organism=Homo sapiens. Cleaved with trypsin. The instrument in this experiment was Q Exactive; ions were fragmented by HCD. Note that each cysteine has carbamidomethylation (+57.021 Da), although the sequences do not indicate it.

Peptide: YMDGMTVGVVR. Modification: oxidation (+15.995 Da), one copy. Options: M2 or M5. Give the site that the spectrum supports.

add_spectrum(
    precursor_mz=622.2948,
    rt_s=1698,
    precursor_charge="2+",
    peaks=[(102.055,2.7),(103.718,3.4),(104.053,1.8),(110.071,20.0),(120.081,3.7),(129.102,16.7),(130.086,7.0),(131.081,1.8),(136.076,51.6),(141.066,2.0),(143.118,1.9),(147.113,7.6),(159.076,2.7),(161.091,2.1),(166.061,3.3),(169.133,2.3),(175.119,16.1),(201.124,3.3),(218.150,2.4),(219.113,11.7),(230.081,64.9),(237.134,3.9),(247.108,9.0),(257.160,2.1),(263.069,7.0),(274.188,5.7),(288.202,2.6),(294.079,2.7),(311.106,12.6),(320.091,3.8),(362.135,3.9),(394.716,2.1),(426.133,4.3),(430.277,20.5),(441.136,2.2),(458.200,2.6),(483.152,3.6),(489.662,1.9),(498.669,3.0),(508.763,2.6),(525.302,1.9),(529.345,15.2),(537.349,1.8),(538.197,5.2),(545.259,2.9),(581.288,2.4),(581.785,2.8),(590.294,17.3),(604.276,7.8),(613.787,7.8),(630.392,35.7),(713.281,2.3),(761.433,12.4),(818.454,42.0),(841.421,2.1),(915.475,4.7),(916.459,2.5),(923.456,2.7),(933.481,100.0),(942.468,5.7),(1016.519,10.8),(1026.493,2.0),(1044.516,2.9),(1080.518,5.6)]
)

Site assignment: M2 (YM(ox)DGMTVGVVR). The observation of b2 at 311.106, y8 at 818.454 and y9 at 933.481 is consistent with M2 and inconsistent with M5.

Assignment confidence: 99%
Fragment matches:
y9	933.481
immonium Y	136.076
y8	818.454
y6	630.392
y4	430.277
parent-CH4SO++	590.294
y1	175.119
y5	529.345
b2	311.106
y7	761.433
y10-CH4SO	1016.519
b2-CH4SO	247.108
int M(ox)D	263.069
y2	274.188
y10	1080.518
y9-H2O	915.475
b3	426.133
b3-CH4SO	362.135
int M(ox)DG	320.091
b4	483.152
int TV	201.124
y9-NH3	916.459
y2-NH3	257.160
immonium M	104.053